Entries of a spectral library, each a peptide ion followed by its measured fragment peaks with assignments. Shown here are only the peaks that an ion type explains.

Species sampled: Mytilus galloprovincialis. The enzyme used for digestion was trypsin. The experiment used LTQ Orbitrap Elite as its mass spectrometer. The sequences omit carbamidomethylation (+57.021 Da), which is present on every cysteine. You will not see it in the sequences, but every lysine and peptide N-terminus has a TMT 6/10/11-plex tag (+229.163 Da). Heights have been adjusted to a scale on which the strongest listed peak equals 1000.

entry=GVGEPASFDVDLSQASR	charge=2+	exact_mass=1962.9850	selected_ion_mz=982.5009
# mz	norm. int.	label
1578.737	84	y_15
1392.675	493	y_13
1375.644	50	y_13-NH3
1303.637	211	b_11
1295.618	57	y_12
1224.575	67	y_11
1188.605	29	b_10
1137.547	52	y_10
1089.539	339	b_9
990.483	103	y_9
875.456	614	y_8
827.444	139	b_7
809.430	76	b_7-H2O
799.446	58	a_7
776.389	139	y_7
759.361	60	y_7-NH3
740.412	223	b_6
712.418	99	a_6
669.376	93	b_5
661.362	1000	y_6
643.352	65	y_6-H2O
617.293	39	PASFDV internal
572.324	730	b_4
548.278	138	y_5
544.329	577	a_4
518.223	246	PASFD internal
477.198	36	FDVD internal
461.245	45	y_4
443.281	310	b_3
443.215	28	DVDL internal
415.286	36	a_3
403.197	28	PASF internal
386.260	219	b_2
358.265	450	a_2
350.134	112	SFD internal
333.187	81	y_3
330.129	55	DVD internal
316.162	58	y_3-NH3
315.177	133	y_3-H2O
287.192	521	b_1
287.135	47	SQA internal
263.102	46	FD internal
262.151	48	y_2
259.197	158	a_1
256.129	115	PAS internal
245.124	102	y_2-NH3
238.118	62	PAS-H2O internal
235.107	65	SF internal
230.170	673	intact tag
229.118	41	DL internal
215.102	38	DV internal
207.113	48	SF-CO internal
201.123	71	LS internal
200.103	28	QA internal
187.108	29	DV-CO internal
187.072	31	GE internal
175.119	276	y_1
169.097	82	PA internal
159.076	41	AS internal
141.102	52	PA-CO internal
120.081	101	immonium F
112.086	39	immonium R-NH3
101.070	58	immonium Q
Confidence: 0.99